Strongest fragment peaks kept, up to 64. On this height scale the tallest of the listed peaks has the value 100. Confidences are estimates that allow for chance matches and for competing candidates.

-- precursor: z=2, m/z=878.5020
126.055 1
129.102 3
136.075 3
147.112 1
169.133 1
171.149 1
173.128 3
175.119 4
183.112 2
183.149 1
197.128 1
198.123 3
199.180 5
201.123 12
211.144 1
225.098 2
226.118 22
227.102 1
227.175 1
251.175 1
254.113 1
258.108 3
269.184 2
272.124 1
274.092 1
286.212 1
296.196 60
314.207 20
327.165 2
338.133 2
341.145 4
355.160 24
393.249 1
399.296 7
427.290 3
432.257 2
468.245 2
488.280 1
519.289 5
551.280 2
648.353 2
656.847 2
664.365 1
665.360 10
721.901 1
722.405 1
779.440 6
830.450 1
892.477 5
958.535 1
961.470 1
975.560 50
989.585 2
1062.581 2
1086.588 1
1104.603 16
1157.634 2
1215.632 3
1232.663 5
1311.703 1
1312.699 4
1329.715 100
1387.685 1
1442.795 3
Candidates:
#1 LSIIPQEPVLFSGTVR	about even, 50%
#2 LSIIPQEPVLFSGSLR	less likely, 35%
Assignments (top candidate):
169.13	int. PV-CO
173.13	a2
175.12	y1
183.11	b2-H2O
183.15	int. IP-CO
197.13	int. PV
198.12	int. PQ-CO
199.18	int. II-CO
201.12	b2
211.14	int. IP
226.12	int. PQ
227.10	int. EP
227.18	int. II
258.11	int. QE
286.21	a3
296.20	b3-H2O
314.21	b3
355.16	int. PQE
399.30	a4
427.29	b4
432.26	y4
468.25	int. IPQE
488.28	y9²⁺
519.29	y5
551.28	int. PQEPV
656.85	y12-NH3²⁺
664.37	int. PQEPVL
665.36	y12²⁺
721.90	y13²⁺
722.41	y13²⁺ M+1
779.44	y7
958.54	y9-NH3
975.56	y9
1086.59	y10-H2O
1104.60	y10
1215.63	y11-NH3
1232.66	y11
1311.70	y12-H2O
1329.72	y12
1442.80	y13

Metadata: The study covers Aedes aegypti and Dengue virus. Digestion enzyme: trypsin.